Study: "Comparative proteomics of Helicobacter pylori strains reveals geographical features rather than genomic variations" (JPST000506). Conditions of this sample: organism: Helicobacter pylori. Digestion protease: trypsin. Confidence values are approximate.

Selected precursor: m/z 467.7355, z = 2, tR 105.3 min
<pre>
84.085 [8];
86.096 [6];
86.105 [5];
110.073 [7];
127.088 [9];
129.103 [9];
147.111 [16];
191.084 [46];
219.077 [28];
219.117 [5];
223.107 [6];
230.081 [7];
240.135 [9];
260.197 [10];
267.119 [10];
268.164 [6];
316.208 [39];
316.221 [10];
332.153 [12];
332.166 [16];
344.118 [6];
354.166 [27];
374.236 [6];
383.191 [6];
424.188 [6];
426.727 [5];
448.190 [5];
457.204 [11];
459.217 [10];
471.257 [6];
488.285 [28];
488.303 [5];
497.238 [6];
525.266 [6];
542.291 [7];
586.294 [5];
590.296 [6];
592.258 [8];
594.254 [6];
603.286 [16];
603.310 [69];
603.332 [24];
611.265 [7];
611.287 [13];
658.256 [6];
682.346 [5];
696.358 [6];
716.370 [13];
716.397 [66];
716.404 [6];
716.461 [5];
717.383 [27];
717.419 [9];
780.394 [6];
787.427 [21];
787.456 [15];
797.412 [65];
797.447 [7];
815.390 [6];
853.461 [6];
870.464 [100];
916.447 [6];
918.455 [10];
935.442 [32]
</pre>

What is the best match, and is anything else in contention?
M[Oxidation]ALDNNLK
Chance of being right: 99%

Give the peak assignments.
immonium L/I (86.096), y1-H2O (129.103), y1 (147.111), a2 (191.084), b2 (219.077), y2 (260.197), b3-CH4SO (268.164), b3 (332.166), internal DNN (344.118), y3 (374.236), b4-CH4SO (383.191), internal LDNN (457.204), precursor-NH3^2 (459.217), y4-NH3 (471.257), y4 (488.285), b5-CH4SO (497.238), y5-NH3 (586.294), y5 (603.310), b6-NH3 (658.256), y6 (716.397), y7 (787.427)

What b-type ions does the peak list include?
b2 and b3.

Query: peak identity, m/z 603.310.
The signal at m/z 603.310 corresponds to y5, namely the last 5 residues (DNNLK), charge 1+.

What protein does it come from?
5'-nucleotidase, lipoprotein e(P4) family (RGC63_07010, A0A293V141, Helicobacter pylori), residues 54 to 61 (not unique: other genes encoding it, 35).